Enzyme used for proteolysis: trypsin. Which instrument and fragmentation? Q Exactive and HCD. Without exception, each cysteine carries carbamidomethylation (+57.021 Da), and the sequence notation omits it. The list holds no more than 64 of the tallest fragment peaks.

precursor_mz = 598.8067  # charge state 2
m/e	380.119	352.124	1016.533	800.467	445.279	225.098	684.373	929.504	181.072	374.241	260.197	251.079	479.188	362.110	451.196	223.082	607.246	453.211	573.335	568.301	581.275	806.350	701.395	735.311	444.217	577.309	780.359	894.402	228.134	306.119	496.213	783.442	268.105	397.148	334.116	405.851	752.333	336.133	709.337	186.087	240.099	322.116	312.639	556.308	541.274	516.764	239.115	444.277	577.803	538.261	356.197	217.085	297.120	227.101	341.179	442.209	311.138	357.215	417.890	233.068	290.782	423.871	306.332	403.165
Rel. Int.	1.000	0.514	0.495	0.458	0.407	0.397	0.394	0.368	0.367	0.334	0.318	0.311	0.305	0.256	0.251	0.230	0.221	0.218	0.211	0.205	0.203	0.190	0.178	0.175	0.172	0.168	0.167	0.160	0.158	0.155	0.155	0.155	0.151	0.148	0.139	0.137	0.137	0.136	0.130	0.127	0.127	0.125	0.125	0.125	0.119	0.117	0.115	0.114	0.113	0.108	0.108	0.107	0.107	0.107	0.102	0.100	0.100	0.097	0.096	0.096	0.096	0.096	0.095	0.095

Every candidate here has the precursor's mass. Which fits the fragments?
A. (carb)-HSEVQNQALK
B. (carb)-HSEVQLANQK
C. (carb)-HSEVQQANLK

Choice C ((carb)-HSEVQQANLK).

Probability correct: 90%
Peak assignments: 181.072 [b1], 186.087 [internal AN], 228.134 [internal VQ], 260.197 [y2], 268.105 [b2], 312.639 [b5++], 357.215 [y3-NH3], 374.241 [y3], 397.148 [b3], 442.209 [internal QQAN], 445.279 [y4], 496.213 [b4], 556.308 [y5-NH3], 573.335 [y5], 607.246 [b5-NH3], 684.373 [y6-NH3], 701.395 [y6], 735.311 [b6-NH3], 752.333 [b6], 783.442 [y7-NH3], 800.467 [y7], 806.350 [b7-NH3], 929.504 [y8], 1016.533 [y9]